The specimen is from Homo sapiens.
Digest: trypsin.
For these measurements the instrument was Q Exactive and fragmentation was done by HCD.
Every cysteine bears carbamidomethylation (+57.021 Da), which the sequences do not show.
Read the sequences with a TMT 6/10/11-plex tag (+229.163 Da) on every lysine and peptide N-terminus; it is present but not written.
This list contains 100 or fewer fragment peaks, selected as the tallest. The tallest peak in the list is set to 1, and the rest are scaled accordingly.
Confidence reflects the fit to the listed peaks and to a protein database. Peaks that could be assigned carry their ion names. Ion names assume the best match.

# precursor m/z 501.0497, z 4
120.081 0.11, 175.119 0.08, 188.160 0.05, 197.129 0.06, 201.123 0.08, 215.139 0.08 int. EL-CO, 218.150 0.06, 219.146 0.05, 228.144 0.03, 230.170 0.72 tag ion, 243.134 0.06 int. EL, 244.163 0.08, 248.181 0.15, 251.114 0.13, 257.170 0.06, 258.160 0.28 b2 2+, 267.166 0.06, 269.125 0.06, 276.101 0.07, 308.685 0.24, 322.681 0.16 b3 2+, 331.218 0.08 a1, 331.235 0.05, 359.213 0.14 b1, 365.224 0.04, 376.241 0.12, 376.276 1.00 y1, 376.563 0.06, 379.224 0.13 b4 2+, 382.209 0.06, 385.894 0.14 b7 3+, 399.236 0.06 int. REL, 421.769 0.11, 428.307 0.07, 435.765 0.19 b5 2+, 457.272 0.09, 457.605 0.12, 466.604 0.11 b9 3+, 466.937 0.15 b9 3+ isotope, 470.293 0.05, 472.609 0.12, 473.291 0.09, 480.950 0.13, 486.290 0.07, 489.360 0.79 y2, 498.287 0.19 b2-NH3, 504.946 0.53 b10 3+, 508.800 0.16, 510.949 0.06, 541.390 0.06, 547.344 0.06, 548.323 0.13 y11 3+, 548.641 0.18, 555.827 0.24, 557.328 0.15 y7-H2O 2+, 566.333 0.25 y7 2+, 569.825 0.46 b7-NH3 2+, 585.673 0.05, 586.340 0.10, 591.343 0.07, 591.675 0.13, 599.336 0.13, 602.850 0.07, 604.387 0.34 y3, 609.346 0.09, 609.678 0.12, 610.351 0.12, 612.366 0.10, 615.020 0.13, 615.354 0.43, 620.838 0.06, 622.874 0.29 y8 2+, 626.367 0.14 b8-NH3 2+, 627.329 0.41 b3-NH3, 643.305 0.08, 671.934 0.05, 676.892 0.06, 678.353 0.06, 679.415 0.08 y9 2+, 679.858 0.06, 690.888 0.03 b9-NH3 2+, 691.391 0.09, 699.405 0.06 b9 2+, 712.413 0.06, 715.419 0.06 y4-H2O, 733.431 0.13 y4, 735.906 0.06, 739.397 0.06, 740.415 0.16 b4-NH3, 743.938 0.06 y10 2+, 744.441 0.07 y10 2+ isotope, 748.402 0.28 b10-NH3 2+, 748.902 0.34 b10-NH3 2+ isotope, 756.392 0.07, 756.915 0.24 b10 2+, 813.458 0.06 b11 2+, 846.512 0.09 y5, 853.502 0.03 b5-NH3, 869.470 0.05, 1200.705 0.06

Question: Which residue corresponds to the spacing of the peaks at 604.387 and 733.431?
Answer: They sit 129.044 apart, and that matches glutamate (E) (residue mass 129.043).

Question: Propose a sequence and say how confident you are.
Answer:
* ERELIERLEDLK, probability 0.99